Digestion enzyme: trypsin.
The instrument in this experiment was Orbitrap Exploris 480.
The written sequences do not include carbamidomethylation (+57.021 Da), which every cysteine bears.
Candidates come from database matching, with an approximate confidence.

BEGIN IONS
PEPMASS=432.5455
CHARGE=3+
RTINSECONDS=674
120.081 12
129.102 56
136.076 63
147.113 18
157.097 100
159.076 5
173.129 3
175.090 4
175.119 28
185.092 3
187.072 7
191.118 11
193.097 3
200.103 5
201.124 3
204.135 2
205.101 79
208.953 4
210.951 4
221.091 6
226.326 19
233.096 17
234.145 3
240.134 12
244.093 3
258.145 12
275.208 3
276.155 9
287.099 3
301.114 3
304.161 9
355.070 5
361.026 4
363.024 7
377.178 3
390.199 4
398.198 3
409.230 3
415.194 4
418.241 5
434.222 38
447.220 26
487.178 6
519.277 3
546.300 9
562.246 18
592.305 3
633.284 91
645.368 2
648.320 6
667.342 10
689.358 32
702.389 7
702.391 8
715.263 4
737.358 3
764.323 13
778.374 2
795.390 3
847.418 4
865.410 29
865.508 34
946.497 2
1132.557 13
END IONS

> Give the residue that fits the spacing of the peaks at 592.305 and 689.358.
For a gap of 97.053, the match is proline (P), with residue mass 97.053.

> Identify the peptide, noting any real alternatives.
YGEEKPSKSDR [99%]

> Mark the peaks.
136.076 [imm. Y]; 689.358 [y6]; 175.119 [y1]; 1132.557 [y10]; 221.091 [b2]; 193.097 [a2]; 409.230 [y7 2+]; 377.178 [y3]; 592.305 [y5]; 946.497 [y8]
Probable co-eluting peptide: TMADGNEK, 2+, precursor 433.19. Ions: 147.113 [y1]; 233.096 [b2]; 276.155 [y2]; 390.199 [y3]; 447.220 [y4]; 562.246 [y5]; 633.284 [y6]; 764.323 [y7]